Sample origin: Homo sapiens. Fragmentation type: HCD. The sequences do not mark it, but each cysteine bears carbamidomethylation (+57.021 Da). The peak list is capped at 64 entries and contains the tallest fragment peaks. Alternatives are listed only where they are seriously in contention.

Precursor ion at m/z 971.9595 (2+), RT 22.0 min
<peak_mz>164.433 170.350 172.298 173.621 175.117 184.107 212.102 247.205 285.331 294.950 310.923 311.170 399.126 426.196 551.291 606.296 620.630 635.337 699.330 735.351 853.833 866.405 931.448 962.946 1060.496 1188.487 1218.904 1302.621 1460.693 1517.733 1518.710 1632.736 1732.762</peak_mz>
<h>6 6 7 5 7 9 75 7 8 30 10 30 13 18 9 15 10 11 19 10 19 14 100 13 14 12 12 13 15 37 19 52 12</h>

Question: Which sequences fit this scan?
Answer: PNVN(deam)GGTELEPVEGNPYR
ID confidence: very high, 99%

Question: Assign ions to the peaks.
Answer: 175.117 y1, 184.107 a2, 212.102 b2, 311.170 b3, 426.196 b4, 606.296 y5, 866.405 y16++, 931.448 y8, 962.946 precursor-H2O++, 1060.496 y9, 1302.621 y11, 1460.693 y13, 1517.733 y14, 1632.736 y15